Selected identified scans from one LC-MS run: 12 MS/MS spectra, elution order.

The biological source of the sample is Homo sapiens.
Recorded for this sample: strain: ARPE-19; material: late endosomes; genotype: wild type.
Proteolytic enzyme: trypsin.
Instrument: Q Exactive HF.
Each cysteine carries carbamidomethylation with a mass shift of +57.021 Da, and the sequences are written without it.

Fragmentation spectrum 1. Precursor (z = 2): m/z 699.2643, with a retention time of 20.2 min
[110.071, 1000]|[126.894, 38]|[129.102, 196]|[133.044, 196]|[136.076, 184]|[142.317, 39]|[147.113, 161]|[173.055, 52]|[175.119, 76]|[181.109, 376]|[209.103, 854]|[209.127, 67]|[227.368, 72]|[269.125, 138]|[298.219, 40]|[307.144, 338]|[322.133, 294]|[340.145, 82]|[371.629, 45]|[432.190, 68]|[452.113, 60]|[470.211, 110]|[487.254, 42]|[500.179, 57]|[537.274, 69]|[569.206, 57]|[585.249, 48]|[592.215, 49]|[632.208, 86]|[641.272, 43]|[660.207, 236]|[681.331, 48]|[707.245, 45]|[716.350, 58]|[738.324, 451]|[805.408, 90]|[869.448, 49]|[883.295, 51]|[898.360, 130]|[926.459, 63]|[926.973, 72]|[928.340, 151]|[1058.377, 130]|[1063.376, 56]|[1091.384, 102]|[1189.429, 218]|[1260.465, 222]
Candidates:
1. HAMCCPGNYCK	99%
Peaks accounted for:
147.113 → y1
307.144 → y2
470.211 → y3
641.272 → y5
738.324 → y6
898.360 → y7
1058.377 → y8
1189.429 → y9
1260.465 → y10
209.103 → b2
340.145 → b3
500.179 → b4
660.207 → b5
1091.384 → b9
129.102 → y1-H2O
322.133 → b3-H2O
181.109 → a2
632.208 → a5
269.125 → int(PGN)
432.190 → int(PGNY)
452.113 → int(MCC)
592.215 → int(PGNYC)
110.071 → imm H
133.044 → imm C(cam)
136.076 → imm Y

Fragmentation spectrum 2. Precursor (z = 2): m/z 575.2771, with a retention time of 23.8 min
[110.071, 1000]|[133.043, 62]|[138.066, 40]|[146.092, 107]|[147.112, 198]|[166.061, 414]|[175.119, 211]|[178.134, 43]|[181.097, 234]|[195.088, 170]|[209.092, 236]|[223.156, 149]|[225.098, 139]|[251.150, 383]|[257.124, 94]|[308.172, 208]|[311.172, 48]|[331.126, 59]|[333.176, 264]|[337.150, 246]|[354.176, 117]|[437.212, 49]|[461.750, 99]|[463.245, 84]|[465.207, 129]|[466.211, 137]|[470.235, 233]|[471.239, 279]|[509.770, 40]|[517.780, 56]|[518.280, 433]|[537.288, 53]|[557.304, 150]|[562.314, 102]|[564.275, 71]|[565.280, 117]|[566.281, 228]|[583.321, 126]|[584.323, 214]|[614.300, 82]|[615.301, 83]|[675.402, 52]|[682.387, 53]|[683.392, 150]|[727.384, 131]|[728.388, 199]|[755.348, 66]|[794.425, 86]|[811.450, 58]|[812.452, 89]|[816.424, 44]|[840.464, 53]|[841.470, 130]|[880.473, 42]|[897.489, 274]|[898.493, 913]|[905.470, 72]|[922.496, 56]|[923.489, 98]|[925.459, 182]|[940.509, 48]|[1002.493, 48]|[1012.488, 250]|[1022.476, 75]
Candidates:
1. HSGLYACSVR	90%
Peaks accounted for:
175.119 → y1
755.348 → y6
925.459 → y8
1012.488 → y9
225.098 → b2
110.071 → imm H
133.043 → imm C(cam)

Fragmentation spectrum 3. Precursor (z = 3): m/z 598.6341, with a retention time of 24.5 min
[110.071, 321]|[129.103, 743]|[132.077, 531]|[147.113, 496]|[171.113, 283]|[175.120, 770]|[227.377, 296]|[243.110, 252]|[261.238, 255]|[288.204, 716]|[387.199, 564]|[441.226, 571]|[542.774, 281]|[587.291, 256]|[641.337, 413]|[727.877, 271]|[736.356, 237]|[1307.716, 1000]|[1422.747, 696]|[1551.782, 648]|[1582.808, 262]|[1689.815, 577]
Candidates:
1. NQEDQRPTIASHELR	90%
Peaks accounted for:
175.120 → y1
288.204 → y2
641.337 → y5
1307.716 → y11
1422.747 → y12
1551.782 → y13
243.110 → b2
110.071 → imm H

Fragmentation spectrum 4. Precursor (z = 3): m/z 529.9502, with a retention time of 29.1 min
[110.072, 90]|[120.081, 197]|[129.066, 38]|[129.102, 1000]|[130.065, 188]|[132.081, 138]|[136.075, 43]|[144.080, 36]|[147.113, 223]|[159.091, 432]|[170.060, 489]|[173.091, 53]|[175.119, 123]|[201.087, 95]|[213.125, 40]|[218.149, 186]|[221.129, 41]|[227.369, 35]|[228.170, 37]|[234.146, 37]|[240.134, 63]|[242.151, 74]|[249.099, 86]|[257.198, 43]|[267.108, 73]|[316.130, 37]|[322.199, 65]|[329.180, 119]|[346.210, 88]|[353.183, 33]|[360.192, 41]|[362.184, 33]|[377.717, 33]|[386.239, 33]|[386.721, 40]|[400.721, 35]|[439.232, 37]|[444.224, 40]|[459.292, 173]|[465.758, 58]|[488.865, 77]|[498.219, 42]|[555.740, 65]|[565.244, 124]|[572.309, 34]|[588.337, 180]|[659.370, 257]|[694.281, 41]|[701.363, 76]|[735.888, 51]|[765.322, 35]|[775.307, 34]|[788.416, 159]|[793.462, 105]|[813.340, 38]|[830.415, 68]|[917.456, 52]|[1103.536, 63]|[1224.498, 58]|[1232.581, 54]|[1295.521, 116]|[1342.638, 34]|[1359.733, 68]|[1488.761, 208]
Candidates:
1. VKKEWEEAELQAK	99%
Peaks accounted for:
147.113 → y1
218.149 → y2
346.210 → y3
459.292 → y4
588.337 → y5
659.370 → y6
788.416 → y7
917.456 → y8
1103.536 → y9
1232.581 → y10
1488.761 → y12
228.170 → b2
400.721 → b6++
129.102 → y1-H2O
329.180 → y3-NH3
1342.638 → y11-H2O
735.888 → y12-H2O++
386.239 → int(KKE)
444.224 → int(KEW)
159.091 → imm W

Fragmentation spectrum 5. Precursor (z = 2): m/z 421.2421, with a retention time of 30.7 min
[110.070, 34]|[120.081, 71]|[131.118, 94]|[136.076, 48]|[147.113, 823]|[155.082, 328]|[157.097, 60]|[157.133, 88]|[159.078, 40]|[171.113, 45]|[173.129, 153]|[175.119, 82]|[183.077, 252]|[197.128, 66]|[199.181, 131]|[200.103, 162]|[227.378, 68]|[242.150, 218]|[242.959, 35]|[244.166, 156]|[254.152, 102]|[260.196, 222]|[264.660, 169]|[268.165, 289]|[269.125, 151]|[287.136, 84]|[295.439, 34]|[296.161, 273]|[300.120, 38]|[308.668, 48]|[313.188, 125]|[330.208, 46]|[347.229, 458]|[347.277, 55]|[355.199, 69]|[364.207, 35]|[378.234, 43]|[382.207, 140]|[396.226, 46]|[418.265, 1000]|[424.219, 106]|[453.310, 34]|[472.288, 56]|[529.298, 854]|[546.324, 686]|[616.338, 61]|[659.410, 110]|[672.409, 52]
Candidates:
1. (-17.03)-QAIQASIK	99%
Peaks accounted for:
147.113 → y1
260.196 → y2
347.229 → y3
418.265 → y4
546.324 → y5
659.410 → y6
330.208 → y6++
183.077 → b2
296.161 → b3
424.219 → b4
529.298 → y5-NH3
264.660 → y5-H2O++
155.082 → a2
268.165 → a3
396.226 → a4
159.078 → int(AS)
200.103 → int(QA)
242.150 → int(IQ)
269.125 → int(QAS-H2O)
287.136 → int(QAS)
313.188 → int(AIQ)

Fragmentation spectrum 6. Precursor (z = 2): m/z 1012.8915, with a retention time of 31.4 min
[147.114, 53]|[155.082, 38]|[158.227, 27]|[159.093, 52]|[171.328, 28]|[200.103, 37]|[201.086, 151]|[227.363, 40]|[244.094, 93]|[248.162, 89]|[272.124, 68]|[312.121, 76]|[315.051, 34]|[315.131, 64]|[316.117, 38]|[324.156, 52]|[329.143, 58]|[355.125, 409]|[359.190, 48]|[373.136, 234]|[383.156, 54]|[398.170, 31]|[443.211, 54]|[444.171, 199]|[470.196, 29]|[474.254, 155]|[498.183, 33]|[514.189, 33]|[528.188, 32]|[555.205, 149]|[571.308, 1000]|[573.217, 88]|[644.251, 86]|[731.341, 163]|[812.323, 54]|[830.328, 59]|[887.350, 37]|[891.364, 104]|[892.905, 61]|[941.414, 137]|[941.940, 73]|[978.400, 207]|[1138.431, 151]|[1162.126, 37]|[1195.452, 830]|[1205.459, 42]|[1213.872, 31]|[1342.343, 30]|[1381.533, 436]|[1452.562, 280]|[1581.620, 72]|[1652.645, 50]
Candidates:
1. EDQAEAWGCSCCPPETK	99%
Peaks accounted for:
147.114 → y1
248.162 → y2
474.254 → y4
571.308 → y5
731.341 → y6
891.364 → y7
978.400 → y8
1138.431 → y9
1195.452 → y10
1381.533 → y11
1452.562 → y12
1581.620 → y13
1652.645 → y14
373.136 → b3
444.171 → b4
573.217 → b5
644.251 → b6
830.328 → b7
887.350 → b8
359.190 → y3-H2O
355.125 → b3-H2O
555.205 → b5-H2O
812.323 → b7-H2O
200.103 → int(QA)
201.086 → int(AE)
244.094 → int(DQ)
272.124 → int(AEA)
315.131 → int(DQA)
324.156 → int(PPE)
329.143 → int(QAE)
159.093 → imm W

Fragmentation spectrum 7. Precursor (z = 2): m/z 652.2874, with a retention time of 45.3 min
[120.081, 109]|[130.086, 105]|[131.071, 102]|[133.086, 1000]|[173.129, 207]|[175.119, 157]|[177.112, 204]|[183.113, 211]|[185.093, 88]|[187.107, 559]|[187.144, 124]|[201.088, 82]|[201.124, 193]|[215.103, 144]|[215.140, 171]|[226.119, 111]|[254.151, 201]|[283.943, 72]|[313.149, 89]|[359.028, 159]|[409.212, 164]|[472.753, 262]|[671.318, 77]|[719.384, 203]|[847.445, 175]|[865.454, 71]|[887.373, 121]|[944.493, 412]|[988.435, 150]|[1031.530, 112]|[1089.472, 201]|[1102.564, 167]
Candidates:
1. DVTTSEDFFDK	90%
Peaks accounted for:
409.212 → y3
887.373 → y7
988.435 → y8
1089.472 → y9
215.103 → b2
130.086 → y1-NH3
187.107 → a2
120.081 → imm F
Looks chimeric with: VTASPQSLCALR [z=2] - y1 175.119, b2 201.124, y6 719.384, y7 847.445, y9 1031.530, y10 1102.564

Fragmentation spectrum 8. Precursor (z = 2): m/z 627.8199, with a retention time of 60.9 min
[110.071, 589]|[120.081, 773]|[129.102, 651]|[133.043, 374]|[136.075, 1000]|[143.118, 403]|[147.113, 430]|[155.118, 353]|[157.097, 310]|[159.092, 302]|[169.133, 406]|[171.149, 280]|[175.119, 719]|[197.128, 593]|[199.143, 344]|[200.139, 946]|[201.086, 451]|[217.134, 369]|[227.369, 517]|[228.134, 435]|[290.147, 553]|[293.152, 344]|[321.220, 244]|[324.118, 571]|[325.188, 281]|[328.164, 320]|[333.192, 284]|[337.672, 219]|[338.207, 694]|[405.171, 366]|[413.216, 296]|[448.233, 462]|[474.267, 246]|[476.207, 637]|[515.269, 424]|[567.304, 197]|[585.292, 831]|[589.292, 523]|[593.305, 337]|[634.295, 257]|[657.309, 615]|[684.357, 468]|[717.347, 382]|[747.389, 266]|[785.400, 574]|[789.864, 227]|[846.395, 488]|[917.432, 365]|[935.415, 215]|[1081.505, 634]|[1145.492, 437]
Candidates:
1. (-17.03)-QLLAEQLADDR	99%
Peaks accounted for:
175.119 → y1
290.147 → y2
405.171 → y3
476.207 → y4
589.292 → y5
717.347 → y6
846.395 → y7
917.432 → y8
338.207 → b3
197.128 → a2

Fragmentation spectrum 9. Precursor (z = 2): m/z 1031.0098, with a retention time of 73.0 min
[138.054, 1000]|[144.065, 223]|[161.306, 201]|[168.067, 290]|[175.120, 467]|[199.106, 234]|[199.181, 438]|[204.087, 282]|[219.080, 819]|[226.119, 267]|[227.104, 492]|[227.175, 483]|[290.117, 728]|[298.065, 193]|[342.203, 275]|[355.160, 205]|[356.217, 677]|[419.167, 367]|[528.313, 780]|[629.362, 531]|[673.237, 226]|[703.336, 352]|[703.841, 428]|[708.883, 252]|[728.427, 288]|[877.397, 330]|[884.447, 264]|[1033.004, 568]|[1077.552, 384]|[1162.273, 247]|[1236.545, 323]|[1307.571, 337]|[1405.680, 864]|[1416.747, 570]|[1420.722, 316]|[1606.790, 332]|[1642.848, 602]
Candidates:
1. AM(+15.99)AEPEPEIYWVTPIGNK	90%
Peaks accounted for:
528.313 → y5
629.362 → y6
728.427 → y7
1416.747 → y12
708.883 → y12++
1642.848 → y14
219.080 → b2
290.117 → b3
419.167 → b4
226.119 → b3-CH4SO
355.160 → b4-CH4SO

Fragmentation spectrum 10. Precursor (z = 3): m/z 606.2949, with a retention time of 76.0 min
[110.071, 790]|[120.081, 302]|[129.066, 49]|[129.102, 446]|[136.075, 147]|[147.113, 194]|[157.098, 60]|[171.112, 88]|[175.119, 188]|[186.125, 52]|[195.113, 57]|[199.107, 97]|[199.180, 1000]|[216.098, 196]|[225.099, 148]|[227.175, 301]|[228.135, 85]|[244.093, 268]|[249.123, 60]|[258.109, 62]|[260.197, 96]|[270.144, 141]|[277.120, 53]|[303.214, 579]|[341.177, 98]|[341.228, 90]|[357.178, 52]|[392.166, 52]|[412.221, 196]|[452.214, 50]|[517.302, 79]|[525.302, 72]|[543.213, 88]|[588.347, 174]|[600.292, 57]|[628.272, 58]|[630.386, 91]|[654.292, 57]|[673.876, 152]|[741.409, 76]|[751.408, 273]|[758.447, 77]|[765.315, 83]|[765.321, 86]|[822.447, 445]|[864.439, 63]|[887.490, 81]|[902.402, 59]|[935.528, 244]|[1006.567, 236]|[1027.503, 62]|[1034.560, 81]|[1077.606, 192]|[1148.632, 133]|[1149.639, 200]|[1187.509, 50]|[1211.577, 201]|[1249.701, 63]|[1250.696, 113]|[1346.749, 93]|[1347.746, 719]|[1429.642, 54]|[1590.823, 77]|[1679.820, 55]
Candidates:
1. HSDEGKEFEQIEQLK	99%
Peaks accounted for:
147.113 → y1
260.197 → y2
517.302 → y4
630.386 → y5
758.447 → y6
887.490 → y7
1034.560 → y8
1679.820 → y14
225.099 → b2
654.292 → b6
392.166 → b7++
1187.509 → b10
1429.642 → b12
129.102 → y1-H2O
741.409 → y6-NH3
765.315 → b7-H2O
600.292 → parent-H2O+++
110.071 → imm H
120.081 → imm F

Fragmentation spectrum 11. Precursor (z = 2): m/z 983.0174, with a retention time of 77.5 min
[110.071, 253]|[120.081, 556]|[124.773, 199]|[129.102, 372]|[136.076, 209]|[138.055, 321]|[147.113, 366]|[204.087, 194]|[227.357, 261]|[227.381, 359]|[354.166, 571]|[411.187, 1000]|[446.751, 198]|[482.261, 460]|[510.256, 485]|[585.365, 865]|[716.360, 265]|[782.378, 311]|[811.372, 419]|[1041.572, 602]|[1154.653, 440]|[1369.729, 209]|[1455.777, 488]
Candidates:
1. (-17.03)-QELGVSDVLGYVHPDLLK	90%
Peaks accounted for:
147.113 → y1
585.365 → y5
1041.572 → y9
1154.653 → y10
1455.777 → y13
354.166 → b3
411.187 → b4
510.256 → b5
129.102 → y1-H2O
482.261 → a5
110.071 → imm H
136.076 → imm Y

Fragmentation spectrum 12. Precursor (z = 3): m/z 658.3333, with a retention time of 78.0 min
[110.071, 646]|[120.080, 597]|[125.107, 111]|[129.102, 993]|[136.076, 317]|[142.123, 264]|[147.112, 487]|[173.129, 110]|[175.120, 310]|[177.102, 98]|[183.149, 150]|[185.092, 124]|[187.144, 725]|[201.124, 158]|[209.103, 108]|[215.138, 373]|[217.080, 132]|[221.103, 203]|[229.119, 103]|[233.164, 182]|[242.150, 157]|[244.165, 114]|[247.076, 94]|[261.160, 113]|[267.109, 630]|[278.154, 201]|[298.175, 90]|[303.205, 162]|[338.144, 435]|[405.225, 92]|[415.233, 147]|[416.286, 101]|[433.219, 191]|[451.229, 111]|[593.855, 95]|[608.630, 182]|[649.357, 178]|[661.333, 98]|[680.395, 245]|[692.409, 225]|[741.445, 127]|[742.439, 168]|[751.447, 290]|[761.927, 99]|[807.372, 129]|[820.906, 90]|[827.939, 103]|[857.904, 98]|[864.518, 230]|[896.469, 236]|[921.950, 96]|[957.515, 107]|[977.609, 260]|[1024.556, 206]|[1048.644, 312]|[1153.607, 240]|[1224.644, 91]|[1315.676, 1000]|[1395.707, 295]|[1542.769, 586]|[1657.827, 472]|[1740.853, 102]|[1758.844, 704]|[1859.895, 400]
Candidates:
1. LTTDFGNAEKTDRFVMK	99%
Peaks accounted for:
147.112 → y1
278.154 → y2
680.395 → y5
896.469 → y7
1024.556 → y8
1153.607 → y9
1224.644 → y10
1395.707 → y12
1542.769 → y13
1657.827 → y14
1758.844 → y15
1859.895 → y16
215.138 → b2
129.102 → y1-H2O
661.333 → y11-NH3++
820.906 → y14-NH3++
1740.853 → y15-H2O
921.950 → y16-NH3++
298.175 → b3-H2O
187.144 → a2
120.080 → imm F
Looks chimeric with: EHALLAYTLGVK [z=2] - b2 267.109, y3 303.205, b3 338.144, y4 416.286, b4 451.229, y8 864.518, y9 977.609, y10 1048.644